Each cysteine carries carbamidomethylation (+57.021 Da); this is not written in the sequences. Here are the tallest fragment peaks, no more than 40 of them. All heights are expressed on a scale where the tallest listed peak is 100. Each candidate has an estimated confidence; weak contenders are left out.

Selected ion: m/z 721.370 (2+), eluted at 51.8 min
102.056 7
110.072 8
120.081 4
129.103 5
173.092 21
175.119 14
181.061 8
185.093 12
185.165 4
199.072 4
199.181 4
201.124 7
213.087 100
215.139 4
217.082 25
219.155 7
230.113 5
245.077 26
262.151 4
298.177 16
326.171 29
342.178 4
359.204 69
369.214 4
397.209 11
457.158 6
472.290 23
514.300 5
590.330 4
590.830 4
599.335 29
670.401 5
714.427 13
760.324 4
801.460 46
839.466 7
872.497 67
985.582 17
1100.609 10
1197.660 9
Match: DEPDIASK(gg)IPSR, near certain
Modifications: a diglycine remnant of ubiquitin on K8 | Elemental formula: C60H100N18O23 | Calculated mass: 1440.7209 Da | Matched intensity: 84% | Bonds covered: 10 of 11 | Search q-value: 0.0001 | Organism: Homo sapiens | Precursor neutral mass: 1440.725 Da | Order taken from the database: D1-E2
Identified fragments:
- internal PD, 213.087
- y(3), 359.204
- y(7), 872.497
- y(6), 801.460
- internal PDI, 326.171
- y(10)^2, 599.335
- b(2), 245.077
- a(2), 217.082
- y(4), 472.290
- y(8), 985.582
- internal IPS, 298.177
- y(1), 175.119
- y(5), 714.427
- internal PS, 185.093
- internal PDIA, 397.209
- y(9), 1100.609
- y(10), 1197.660
- E immonium, 102.056
- b(4), 457.158
- internal IASK(gg), 514.300
- y(10)-H2O^2 isotope, 590.830
- y(3)-NH3, 342.178
- y(10)-H2O^2, 590.330
- y(2), 262.151

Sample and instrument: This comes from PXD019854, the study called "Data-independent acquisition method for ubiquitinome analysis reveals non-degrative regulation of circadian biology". Species of origin: Homo sapiens. Proteins were cut into peptides with trypsin. The instrument in this experiment was Q Exactive; ions were fragmented by HCD.